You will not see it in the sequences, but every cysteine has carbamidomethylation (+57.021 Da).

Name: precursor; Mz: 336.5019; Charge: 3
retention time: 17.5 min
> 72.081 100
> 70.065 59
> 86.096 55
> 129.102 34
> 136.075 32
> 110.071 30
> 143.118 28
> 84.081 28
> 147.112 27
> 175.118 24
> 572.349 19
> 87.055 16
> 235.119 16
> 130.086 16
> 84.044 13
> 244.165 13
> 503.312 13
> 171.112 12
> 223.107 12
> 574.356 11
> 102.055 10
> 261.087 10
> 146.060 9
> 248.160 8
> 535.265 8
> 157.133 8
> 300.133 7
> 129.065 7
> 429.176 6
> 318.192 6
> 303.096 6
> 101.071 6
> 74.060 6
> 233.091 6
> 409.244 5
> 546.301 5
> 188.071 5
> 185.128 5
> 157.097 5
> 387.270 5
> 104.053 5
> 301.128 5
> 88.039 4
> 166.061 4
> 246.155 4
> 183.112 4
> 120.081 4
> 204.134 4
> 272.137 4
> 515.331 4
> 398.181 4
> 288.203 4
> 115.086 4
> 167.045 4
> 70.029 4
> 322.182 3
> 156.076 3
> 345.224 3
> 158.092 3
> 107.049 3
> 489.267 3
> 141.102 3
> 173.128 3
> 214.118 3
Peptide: NSYPHYVK (secure)
Error: -3.3 ppm
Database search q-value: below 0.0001
Neutral mass: 1006.484 Da
Order not shown by the fragments: N1-Y3, Y6-V7
Explained peaks: 70.065 immonium P, 72.081 immonium V, 74.060 y1²⁺, 84.081 immonium K-NH3, 87.055 a1, 110.071 immonium H, 129.102 y1-H2O, 130.086 y1-NH3, 136.075 immonium Y, 147.112 y1, 300.133 b5²⁺, 322.182 y5²⁺, 398.181 internal YPH, 409.244 y3, 546.301 y4

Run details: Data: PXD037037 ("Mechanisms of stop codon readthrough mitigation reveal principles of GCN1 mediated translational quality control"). The study's record names Caenorhabditis elegans and Homo sapiens. The protease here was trypsin. Setup: Q Exactive HF, HCD.